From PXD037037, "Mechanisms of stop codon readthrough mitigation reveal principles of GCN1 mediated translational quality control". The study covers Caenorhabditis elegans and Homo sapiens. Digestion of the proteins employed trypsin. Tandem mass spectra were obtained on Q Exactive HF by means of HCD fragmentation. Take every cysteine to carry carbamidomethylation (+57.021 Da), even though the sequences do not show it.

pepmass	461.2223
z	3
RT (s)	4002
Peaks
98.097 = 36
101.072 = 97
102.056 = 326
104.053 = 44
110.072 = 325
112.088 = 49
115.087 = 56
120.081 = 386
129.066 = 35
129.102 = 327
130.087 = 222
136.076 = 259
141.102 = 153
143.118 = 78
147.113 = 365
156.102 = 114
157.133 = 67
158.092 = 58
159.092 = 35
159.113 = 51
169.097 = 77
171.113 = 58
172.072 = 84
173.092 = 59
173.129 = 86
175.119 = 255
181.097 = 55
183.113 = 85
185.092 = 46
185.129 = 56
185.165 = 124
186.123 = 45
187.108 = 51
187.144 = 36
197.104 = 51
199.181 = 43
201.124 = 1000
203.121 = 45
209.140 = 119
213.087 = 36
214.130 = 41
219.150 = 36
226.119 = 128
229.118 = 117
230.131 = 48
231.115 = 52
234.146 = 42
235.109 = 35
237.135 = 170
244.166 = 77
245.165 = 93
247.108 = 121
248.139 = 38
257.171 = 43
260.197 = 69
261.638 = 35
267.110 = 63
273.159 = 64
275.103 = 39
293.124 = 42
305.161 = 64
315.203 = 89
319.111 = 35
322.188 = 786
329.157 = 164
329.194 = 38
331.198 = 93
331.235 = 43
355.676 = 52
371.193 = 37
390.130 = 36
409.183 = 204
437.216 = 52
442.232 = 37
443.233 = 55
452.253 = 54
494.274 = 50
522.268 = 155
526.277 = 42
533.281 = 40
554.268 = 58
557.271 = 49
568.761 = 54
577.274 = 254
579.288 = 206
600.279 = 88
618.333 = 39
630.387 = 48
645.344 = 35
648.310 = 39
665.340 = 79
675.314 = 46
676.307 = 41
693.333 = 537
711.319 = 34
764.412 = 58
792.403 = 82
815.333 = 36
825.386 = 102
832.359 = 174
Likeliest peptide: DIGRDPQYDFR (0.99)
Formula: C60H88N18O20
Calculated mass: 1380.6422 Da
Error: +2.1 ppm
Explained intensity: 35%
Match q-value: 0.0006
Protein match: RNA-binding protein 6 (CELE_F53B3.6, Q20711)
Position in protein: 117-127
Taxon: Caenorhabditis elegans
Precursor neutral mass: 1380.645 Da
Marked peaks: 175.119 y1, 322.188 y2, 437.216 y3, 600.279 y4, 825.386 y6, 577.274 y9 2+, 229.118 b2, 557.271 b5, 158.092 y1-NH3, 305.161 y2-NH3, 711.319 y5-NH3, 568.761 y9-NH3 2+, 201.124 a2, 329.157 int. GRD, 101.072 imm(Q), 112.088 imm(R-NH3), 120.081 imm(F), 136.076 imm(Y)